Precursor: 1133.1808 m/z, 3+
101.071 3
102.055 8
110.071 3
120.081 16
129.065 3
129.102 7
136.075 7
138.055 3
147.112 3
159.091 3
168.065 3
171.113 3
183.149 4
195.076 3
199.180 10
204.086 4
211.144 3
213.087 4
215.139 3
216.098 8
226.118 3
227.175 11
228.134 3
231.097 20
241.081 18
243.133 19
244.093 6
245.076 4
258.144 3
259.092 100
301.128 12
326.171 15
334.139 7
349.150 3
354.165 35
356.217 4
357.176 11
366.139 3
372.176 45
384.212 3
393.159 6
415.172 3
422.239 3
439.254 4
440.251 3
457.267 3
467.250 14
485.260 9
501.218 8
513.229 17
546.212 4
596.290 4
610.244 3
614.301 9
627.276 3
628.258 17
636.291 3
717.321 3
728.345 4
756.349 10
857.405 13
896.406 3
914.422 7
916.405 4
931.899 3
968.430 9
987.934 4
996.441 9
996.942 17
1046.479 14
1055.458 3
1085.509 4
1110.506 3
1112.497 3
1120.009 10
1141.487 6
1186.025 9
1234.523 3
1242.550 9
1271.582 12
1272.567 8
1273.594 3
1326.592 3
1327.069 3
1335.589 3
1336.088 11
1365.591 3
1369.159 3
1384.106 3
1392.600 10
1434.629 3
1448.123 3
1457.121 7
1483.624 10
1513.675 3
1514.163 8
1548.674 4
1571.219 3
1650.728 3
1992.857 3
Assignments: y4 at 513.229, y5 at 628.258, y6 at 756.349, y7 at 857.405, y9 at 1085.509, y11 at 1271.582, y11 2+ at 636.291, y12 at 1434.629, y13 at 1548.674, y17 2+ at 968.430, y18 at 1992.857, y18 2+ at 996.942, y19 2+ at 1046.479, y20 2+ at 1120.009, y22 2+ at 1242.550, y23 2+ at 1335.589, y24 2+ at 1392.600, y25 2+ at 1457.121, y26 2+ at 1513.675, b2 at 259.092, b3 at 372.176, b4 at 485.260, b5 at 614.301, b6 at 728.345, b7 at 914.422, y2-H2O at 243.133, y5-H2O at 610.244, y16-NH3 2+ at 916.405, y18-H2O 2+ at 987.934, y23-H2O 2+ at 1326.592, y23-NH3 2+ at 1327.069, y24-NH3 2+ at 1384.106, y25-H2O 2+ at 1448.123, b2-H2O at 241.081, b3-H2O at 354.165, b4-H2O at 467.250, b5-H2O at 596.290, b7-H2O at 896.406, b9-H2O at 1141.487, a1 at 102.055, a2 at 231.097, a4 at 457.267, IL-CO internal at 199.180, LT internal at 215.139, SQ internal at 216.098, IL internal at 227.175, EN internal at 244.093, ED internal at 245.076, NW internal at 301.128, EIL internal at 356.217, LEN internal at 357.176, NMF internal at 393.159, NWN internal at 415.172, NWNM internal at 546.212, Imm-Q at 101.071, Imm-H at 110.071, Imm-F at 120.081, Imm-Y at 136.075, Imm-W at 159.091
Plausible peptides:
1) EEILENWNMFVGSQATNYGEDLTKN[Deamidated]HDEL [secure]
Elemental formula: C147H217N37O54S | Calculated monoisotopic mass: 3396.5092 Da | Precursor mass error: +3.3 ppm | Explained intensity: 76% | Bonds covered: 18 of 28 | Source protein: Reticulocalbin-1 (RCN1, Q15293) | Protein positions: 303-331

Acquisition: The sample is from Homo sapiens. Experimental condition: method: strong cation exchange fractionation; extract: strong cation exchange peptide fraction; fraction: SCX fraction 4. Fragmentation used: HCD.